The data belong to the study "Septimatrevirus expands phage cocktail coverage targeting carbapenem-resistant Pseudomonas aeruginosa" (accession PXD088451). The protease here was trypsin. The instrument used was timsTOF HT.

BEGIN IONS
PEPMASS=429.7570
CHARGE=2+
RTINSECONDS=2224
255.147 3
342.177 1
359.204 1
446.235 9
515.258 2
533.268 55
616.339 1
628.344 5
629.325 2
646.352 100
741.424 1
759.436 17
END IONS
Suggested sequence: VLLSSSPR
Match confidence: confident
Alternative assignments: none close
Matched intensity: 99%
Bonds covered: 5 of 7
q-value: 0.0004
Observed mass: 857.499 Da
Peptide ends: one end was not made by the enzyme
Order not fixed by the main ion series: S6-R8
Fragment matches: {"255.147": "y2-NH3", "342.177": "y3-NH3", "359.204": "y3", "446.235": "y4", "515.258": "y5-H2O", "533.268": "y5", "628.344": "y6-H2O", "629.325": "y6-NH3", "646.352": "y6", "741.424": "y7-H2O", "759.436": "y7"}